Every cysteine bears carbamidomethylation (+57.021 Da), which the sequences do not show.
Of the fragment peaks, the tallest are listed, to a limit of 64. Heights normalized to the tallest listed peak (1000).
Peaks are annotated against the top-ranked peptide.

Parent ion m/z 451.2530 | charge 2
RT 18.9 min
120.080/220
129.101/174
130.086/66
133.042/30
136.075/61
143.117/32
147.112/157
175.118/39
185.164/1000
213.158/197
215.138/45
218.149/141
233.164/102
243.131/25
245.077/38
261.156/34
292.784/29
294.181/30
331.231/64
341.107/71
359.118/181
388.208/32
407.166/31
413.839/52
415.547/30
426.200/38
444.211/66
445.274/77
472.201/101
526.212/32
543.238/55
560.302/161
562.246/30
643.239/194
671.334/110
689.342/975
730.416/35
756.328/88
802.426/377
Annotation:
- 147.112: y1
- 218.149: y2
- 331.231: y3
- 445.274: y4
- 560.302: y5
- 689.342: y6
- 802.426: y7
- 213.158: b2
- 129.101: y1-H2O
- 130.086: y1-NH3
- 671.334: y6-H2O
- 185.164: a2
- 215.138: IE-CO internal
- 243.131: IE internal
- 245.077: ED internal
- 341.107: EDN-H2O internal
- 359.118: EDN internal
- 472.201: IEDN internal
Likeliest peptide: VIEDNLAK
ID confidence: near certain
Formula: C39H68N10O14
Mass error: -0.2 ppm
Bond coverage: 7 of 7
Protein match: Myb-binding protein 1A-like protein (CELE_R02F2.7, Q21649)
Protein positions: 263-270
Protein's organism: Caenorhabditis elegans
Neutral mass: 900.491 Da
Order taken from the database: none

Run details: The analysed material came from Caenorhabditis elegans. Experimental condition: material: embryos; treatment: heat stress (26 °C); extract: GFP-Trap immunoprecipitation. Cleaved with trypsin. The instrument was Orbitrap Exploris 480, and the fragmentation method was HCD.